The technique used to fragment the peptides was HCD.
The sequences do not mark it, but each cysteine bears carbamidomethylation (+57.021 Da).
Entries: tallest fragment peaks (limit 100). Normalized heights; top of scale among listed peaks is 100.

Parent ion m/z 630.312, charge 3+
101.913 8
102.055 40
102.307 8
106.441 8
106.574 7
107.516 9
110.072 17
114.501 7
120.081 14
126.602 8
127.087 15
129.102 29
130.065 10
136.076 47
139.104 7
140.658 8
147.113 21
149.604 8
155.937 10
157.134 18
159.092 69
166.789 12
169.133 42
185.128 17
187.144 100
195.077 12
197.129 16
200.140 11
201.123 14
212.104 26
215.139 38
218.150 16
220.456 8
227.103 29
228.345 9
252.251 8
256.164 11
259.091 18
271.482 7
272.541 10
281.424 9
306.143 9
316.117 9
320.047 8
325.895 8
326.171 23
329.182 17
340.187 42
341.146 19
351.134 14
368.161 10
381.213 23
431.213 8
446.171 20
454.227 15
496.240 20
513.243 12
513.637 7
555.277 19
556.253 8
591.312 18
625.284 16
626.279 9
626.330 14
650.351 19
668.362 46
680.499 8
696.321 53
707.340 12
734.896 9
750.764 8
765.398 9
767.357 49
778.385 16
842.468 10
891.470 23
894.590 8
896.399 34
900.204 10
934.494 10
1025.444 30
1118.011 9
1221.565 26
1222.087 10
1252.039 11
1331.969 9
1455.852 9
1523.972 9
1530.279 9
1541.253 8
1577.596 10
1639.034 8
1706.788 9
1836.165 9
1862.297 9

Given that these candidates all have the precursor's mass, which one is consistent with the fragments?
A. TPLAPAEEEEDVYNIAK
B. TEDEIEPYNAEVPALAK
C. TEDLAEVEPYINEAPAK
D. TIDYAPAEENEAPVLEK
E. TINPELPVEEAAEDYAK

It is E, TINPELPVEEAAEDYAK.

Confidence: very strong
Fragment matches:
  147.113 y1
  218.150 y2
  381.213 y3
  496.240 y4
  625.284 y5
  696.321 y6
  767.357 y7
  896.399 y8
  1025.444 y9
  1221.565 y11
  215.139 b2
  329.182 b3
  555.277 b5
  668.362 b6
  129.102 y1-H2O
  200.140 y2-H2O
  201.123 y2-NH3
  197.129 b2-H2O
  650.351 b6-H2O
  187.144 a2
  316.117 int AED
  326.171 int PVE
  340.187 int PEL
  341.146 int NPE
  454.227 int INPE
  102.055 immonium E
  136.076 immonium Y